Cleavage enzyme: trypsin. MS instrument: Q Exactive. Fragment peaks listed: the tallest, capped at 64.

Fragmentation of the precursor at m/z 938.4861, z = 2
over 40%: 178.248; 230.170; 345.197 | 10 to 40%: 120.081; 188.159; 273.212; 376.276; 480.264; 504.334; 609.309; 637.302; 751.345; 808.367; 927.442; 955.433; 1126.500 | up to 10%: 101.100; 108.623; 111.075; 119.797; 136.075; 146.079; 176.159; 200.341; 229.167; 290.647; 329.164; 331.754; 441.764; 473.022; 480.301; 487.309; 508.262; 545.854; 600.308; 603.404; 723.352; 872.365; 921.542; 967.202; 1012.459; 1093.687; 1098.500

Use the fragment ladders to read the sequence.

Precursor m/z = 938.4861, charge = 2+, neutral mass = 1874.958 Da.

Series: y; read from: C-terminus; start: water plus a proton (19.018):
y1 376.276: +357.258 = K(+229.16)
y2 504.334: +128.058 = Q
y3 603.404: +99.070 = V
y(n) 921.542: +318.138 = a gap that this step does not resolve
From the last y ion to the whole peptide (MH+): 954.42 = a gap that this step does not resolve

Stepping through the b ions from the N-terminus, beginning from a proton (1.007):
b1 345.197: +344.190 = D with the terminal +229.16
b2 508.262: +163.065 = Y
b3 637.302: +129.040 = E
b4 751.345: +114.043 = N
b5 808.367: +57.022 = G
b6 955.433: +147.066 = F
b7 1012.459: +57.026 = G
b8 1126.500: +114.041 = N

Between the cleavages of b 1126.500 and y 603.404, by the precursor mass: 147.07 = F

[TMT6plex]-DYENGFGNFVQK[TMT6plex] matches; calculated mass 1874.957 Da.

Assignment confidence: very strong
Peak assignments: imm F = 120.081, imm Y = 136.075, whole tag = 230.170, b1 = 345.197, y1 = 376.276, a2 = 480.264, y2-NH3 = 487.309, y2 = 504.334, b2 = 508.262, y3 = 603.404, a3 = 609.309, b3 = 637.302, a4 = 723.352, b4 = 751.345, b5 = 808.367, y6 = 921.542, a6 = 927.442, b6 = 955.433, b7 = 1012.459, a8 = 1098.500, b8 = 1126.500